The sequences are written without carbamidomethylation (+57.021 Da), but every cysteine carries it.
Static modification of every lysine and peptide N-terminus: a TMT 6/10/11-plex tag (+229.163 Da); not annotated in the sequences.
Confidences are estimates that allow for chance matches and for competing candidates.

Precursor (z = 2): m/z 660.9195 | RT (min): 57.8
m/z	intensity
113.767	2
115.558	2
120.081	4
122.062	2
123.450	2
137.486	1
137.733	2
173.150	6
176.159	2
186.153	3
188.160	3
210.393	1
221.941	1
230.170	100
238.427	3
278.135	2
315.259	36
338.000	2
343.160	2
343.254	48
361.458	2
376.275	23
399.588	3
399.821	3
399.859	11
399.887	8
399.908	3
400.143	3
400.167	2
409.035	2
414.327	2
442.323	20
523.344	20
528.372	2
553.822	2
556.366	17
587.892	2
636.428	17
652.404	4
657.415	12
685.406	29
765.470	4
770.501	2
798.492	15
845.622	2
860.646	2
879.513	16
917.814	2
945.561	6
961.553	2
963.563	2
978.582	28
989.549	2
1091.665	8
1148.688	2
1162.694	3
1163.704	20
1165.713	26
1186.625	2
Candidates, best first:
  IVNELFK | very high, 99%
Elemental formula: C57[13C]8H107N11[15N]2O15 | Intensity explained: 74% | Protein's organism: Rattus norvegicus | Precursor neutral mass: 1319.824 Da | Residues whose order the peaks leave open: none
Identified fragments:
113.767	2	unassigned
115.558	2	unassigned
120.081	4	Imm-F
122.062	2	unassigned
123.450	2	unassigned
137.486	1	unassigned
137.733	2	unassigned
173.150	6	unassigned
176.159	2	unassigned
186.153	3	unassigned
188.160	3	unassigned
210.393	1	unassigned
221.941	1	unassigned
230.170	100	intact tag
238.427	3	unassigned
278.135	2	unassigned
315.259	36	a1
338.000	2	unassigned
343.160	2	VNE internal
343.254	48	b1
361.458	2	unassigned
376.275	23	y1
399.588	3	unassigned
399.821	3	unassigned
399.859	11	unassigned
399.887	8	unassigned
399.908	3	unassigned
400.143	3	unassigned
400.167	2	unassigned
409.035	2	unassigned
414.327	2	a2
442.323	20	b2
523.344	20	y2
528.372	2	a3
553.822	2	unassigned
556.366	17	b3
587.892	2	unassigned
636.428	17	y3
652.404	4	precursor-NH3 2+
657.415	12	a4
685.406	29	b4
765.470	4	y4
770.501	2	a5
798.492	15	b5
845.622	2	unassigned
860.646	2	unassigned
879.513	16	y5
917.814	2	unassigned
945.561	6	b6
961.553	2	y6-NH3
963.563	2	unassigned
978.582	28	y6
989.549	2	unassigned
1091.665	8	unassigned
1148.688	2	unassigned
1162.694	3	unassigned
1163.704	20	unassigned
1165.713	26	unassigned
1186.625	2	unassigned

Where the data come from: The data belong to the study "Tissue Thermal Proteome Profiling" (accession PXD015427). Sample origin: Rattus norvegicus. Digestion protease: trypsin. Acquired on Q Exactive with HCD.